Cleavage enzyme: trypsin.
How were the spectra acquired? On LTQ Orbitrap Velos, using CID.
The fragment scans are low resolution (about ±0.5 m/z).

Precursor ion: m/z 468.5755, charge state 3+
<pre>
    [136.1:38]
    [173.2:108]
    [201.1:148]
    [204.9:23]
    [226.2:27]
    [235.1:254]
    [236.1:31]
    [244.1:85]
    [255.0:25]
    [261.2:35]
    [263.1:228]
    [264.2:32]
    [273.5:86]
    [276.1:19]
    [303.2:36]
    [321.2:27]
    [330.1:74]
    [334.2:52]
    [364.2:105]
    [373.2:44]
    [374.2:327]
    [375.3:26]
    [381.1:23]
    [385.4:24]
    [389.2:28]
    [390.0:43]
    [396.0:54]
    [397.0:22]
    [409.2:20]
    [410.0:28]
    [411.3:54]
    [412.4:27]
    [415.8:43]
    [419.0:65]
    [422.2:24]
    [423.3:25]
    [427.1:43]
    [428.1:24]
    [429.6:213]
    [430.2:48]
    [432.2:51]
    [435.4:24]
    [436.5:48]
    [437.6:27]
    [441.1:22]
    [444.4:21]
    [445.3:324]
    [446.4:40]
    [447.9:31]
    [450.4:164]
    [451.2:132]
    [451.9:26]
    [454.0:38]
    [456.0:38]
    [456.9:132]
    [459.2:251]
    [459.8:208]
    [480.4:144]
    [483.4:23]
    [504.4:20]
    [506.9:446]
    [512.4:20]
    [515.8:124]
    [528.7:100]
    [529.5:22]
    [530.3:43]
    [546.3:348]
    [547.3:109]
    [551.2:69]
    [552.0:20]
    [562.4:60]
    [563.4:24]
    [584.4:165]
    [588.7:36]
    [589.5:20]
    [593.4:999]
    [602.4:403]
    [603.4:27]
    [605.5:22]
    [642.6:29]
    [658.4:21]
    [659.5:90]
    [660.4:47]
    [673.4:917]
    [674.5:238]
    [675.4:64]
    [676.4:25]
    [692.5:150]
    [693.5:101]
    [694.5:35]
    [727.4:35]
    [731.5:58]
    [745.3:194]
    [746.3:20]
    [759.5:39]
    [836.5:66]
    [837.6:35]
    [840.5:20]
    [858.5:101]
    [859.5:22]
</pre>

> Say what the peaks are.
{"a2": 173.2, "b2": 201.1, "y2": 303.2, "b3": 330.1, "b7-18^2+": 364.2, "y3": 374.2, "y3 isotope": 375.3, "y4": 445.3, "y4 isotope": 446.4, "b4": 459.2, "b9^2+": 480.4, "b10-18^2+": 506.9, "b10^2+": 515.8, "b5": 530.3, "y5": 546.3, "y5 isotope": 547.3, "y11-18^2+": 593.4, "y11^2+": 602.4, "y6": 659.5, "y6 isotope": 660.4, "b7": 745.3, "b7 isotope": 746.3, "b8-18": 840.5, "b8": 858.5, "b8 isotope": 859.5}

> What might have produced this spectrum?
TVEEASQLTAAQR
Probability: 99%
Other possibilities: none

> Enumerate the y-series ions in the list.
y2, y3, y4, y5, y6 and y11.